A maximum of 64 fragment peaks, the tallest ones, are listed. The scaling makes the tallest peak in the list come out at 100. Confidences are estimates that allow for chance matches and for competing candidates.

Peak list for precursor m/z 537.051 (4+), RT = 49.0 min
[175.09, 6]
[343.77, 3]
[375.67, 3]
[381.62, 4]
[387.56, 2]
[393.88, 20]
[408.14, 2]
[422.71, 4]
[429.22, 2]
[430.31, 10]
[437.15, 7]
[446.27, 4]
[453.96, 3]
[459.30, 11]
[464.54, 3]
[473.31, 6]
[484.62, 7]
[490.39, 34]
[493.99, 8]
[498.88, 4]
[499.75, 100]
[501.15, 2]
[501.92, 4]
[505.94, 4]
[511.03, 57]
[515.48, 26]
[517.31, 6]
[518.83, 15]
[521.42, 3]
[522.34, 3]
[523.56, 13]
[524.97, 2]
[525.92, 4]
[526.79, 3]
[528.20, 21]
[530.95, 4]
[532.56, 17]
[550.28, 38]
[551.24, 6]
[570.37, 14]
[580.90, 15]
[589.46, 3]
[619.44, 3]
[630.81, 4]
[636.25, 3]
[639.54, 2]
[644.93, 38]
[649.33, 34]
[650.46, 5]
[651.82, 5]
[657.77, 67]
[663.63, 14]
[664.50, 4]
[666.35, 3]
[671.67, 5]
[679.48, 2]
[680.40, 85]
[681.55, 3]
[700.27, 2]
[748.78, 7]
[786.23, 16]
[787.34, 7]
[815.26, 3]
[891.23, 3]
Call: [+229.1629]-K[+229.1629]QETTNQAHVLFDR [high, 99%]
Modifications: a TMT 6/10/11-plex tag on the N-terminus and a TMT 6/10/11-plex tag on K1
Explained intensity: 56%
Protein's organism: Mus musculus
Observed mass: 2144.175 Da
Residues whose order the peaks leave open: K1-N6, F12-D13
Marked peaks:
[175.09, 6] "y1"
[343.77, 3] "?"
[375.67, 3] "?"
[381.62, 4] "?"
[387.56, 2] "?"
[393.88, 20] "y6^2+"
[408.14, 2] "?"
[422.71, 4] "?"
[429.22, 2] "?"
[430.31, 10] "?"
[437.15, 7] "y3"
[446.27, 4] "?"
[453.96, 3] "?"
[459.30, 11] "?"
[464.54, 3] "?"
[473.31, 6] "?"
[484.62, 7] "?"
[490.39, 34] "?"
[493.99, 8] "?"
[498.88, 4] "?"
[499.75, 100] "b9^3+"
[501.15, 2] "?"
[501.92, 4] "?"
[505.94, 4] "?"
[511.03, 57] "?"
[515.48, 26] "?"
[517.31, 6] "?"
[518.83, 15] "?"
[521.42, 3] "?"
[522.34, 3] "?"
[523.56, 13] "?"
[524.97, 2] "?"
[525.92, 4] "?"
[526.79, 3] "?"
[528.20, 21] "?"
[530.95, 4] "?"
[532.56, 17] "?"
[550.28, 38] "y4"
[551.24, 6] "y4 M+1"
[570.37, 14] "b11^3+"
[580.90, 15] "b6^2+"
[589.46, 3] "?"
[619.44, 3] "?"
[630.81, 4] "?"
[636.25, 3] "?"
[639.54, 2] "?"
[644.93, 38] "b7^2+"
[649.33, 34] "y5"
[650.46, 5] "y5 M+1"
[651.82, 5] "?"
[657.77, 67] "b13^3+"
[663.63, 14] "?"
[664.50, 4] "?"
[666.35, 3] "?"
[671.67, 5] "?"
[679.48, 2] "?"
[680.40, 85] "b8^2+"
[681.55, 3] "?"
[700.27, 2] "?"
[748.78, 7] "?"
[786.23, 16] "y6"
[787.34, 7] "y6 M+1"
[815.26, 3] "?"
[891.23, 3] "?"

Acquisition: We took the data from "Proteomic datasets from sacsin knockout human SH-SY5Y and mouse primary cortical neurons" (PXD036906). Sample origin: Mus musculus. Peptides were generated by digestion with trypsin. The experiment used CID for fragmentation. Fragment m/z values are accurate only to about 0.5.